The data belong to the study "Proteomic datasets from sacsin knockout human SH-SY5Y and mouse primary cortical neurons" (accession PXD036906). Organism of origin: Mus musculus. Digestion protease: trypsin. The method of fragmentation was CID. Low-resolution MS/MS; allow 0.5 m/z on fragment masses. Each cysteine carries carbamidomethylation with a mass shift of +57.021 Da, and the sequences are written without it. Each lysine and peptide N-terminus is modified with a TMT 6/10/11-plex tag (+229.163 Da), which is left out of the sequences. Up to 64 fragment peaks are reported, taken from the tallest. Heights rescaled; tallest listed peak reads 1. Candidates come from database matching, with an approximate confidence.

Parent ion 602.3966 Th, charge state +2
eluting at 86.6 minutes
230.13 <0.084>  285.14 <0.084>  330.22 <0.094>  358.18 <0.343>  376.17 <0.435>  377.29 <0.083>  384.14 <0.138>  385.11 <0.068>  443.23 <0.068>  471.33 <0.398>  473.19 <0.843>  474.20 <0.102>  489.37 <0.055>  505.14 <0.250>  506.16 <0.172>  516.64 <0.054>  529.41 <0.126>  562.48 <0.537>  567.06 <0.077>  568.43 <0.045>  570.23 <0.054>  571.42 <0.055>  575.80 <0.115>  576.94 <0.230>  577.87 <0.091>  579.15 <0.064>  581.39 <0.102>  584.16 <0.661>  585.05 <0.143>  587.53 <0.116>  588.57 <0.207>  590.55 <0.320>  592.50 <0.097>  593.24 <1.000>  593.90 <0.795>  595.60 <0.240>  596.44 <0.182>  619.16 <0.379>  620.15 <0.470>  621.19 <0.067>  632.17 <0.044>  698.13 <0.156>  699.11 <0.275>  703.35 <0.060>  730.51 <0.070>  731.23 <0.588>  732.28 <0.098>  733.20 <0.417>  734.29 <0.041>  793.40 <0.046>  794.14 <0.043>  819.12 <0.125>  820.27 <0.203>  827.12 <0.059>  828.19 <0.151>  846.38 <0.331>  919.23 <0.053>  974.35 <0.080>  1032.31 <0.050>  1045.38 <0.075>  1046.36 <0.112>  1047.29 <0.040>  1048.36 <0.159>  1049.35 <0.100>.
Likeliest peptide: AGIFIPK, 0.70
Precursor neutral mass: 1202.779 Da
Matched peaks: 330.22 = a2, 358.18 = b2, 376.17 = y1, 377.29 = y1 13C, 443.23 = a3, 471.33 = b3, 473.19 = y2, 474.20 = y2 13C, 593.24 = precursor-H2O++, 703.35 = a5, 731.23 = b5, 732.28 = b5 13C, 733.20 = y4, 734.29 = y4 13C, 828.19 = b6, 846.38 = y5